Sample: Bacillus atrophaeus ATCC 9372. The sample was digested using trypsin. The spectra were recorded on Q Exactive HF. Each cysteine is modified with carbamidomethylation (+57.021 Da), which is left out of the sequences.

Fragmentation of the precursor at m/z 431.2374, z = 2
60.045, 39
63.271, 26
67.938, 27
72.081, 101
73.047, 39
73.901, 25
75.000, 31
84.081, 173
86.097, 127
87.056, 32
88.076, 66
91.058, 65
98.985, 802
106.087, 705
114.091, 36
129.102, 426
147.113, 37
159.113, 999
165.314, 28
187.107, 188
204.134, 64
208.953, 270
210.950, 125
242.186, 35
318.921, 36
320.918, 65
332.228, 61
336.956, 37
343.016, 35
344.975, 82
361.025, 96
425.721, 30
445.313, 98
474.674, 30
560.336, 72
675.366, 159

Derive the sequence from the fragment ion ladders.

For precursor m/z 431.2374 and charge 2+: neutral mass 860.460 Da.

The y series goes from the C-terminus, and its starting value is water plus a proton (19.018):
y1 147.113: +128.095 = K
y2 204.134: +57.021 = G
y3 332.228: +128.094 = K
y4 445.313: +113.085 = L/I
y5 560.336: +115.023 = D
y6 675.366: +115.030 = D
Whole peptide (MH+) minus the last y ion: 186.10 = a gap consistent with S + V

Result: {186.10}DDLKGK, incomplete where a mass is shown. L stands for leucine or isoleucine, which have the same mass.

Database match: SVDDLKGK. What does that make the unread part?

Gap 186.10 -> SV (186.100)
The whole peptide comes to 860.460 Da, against 860.460 measured.

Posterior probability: 99%
Assignments:
m/z 159.113: a2
m/z 129.102: y1-H2O
m/z 187.107: b2
m/z 84.081: Imm-K-NH3
m/z 675.366: y6
m/z 86.097: Imm-L/I
m/z 72.081: Imm-V
m/z 445.313: y4
m/z 560.336: y5
m/z 204.134: y2
m/z 332.228: y3
m/z 60.045: a1
m/z 147.113: y1